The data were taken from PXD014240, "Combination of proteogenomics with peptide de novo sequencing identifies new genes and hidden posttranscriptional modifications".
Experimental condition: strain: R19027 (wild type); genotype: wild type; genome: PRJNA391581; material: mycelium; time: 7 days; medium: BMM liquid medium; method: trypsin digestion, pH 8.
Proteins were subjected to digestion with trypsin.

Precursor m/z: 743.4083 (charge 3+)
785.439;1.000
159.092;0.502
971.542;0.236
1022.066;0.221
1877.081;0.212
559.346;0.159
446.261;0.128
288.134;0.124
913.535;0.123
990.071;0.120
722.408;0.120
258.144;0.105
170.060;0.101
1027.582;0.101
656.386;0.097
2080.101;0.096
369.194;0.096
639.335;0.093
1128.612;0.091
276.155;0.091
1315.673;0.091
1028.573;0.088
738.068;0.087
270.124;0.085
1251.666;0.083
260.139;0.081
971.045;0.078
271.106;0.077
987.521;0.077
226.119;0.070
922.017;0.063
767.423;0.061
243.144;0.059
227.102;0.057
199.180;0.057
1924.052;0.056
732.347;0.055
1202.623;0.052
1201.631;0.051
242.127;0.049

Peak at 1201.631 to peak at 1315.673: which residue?
Difference 114.042, in line with asparagine (N) (residue mass 114.043).

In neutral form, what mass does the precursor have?
2227.203 Da; that is (m/z − 1.00728) times 3.

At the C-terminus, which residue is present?
Lysine, written K.

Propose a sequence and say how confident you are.
1) WTVIRPSM[Oxidation]LTNKPEIGLEK | 99%

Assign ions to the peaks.
y2 276.155
y4 446.261
y5 559.346
y7 785.439
y8 913.535
y9 1027.582
y17 2+ 971.045
b2 288.134
b5 656.386
b10 1201.631
b11 1315.673
y2-H2O 258.144
y7-H2O 767.423
y17-CH4SO 1877.081
y17-NH3 1924.052
b2-H2O 270.124
b3-H2O 369.194
a2 260.139
internal-PE 227.102
internal-NK 243.144
internal-PEIGLE 639.335
W immonium 159.092

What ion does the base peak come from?
m/z 785.439 is assigned as y7, that is, the last 7 residues (PEIGLEK), charge 1+.

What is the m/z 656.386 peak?
m/z: 656.386 | Ion: b5 | Description: the first 5 residues (WTVIR), charge 1+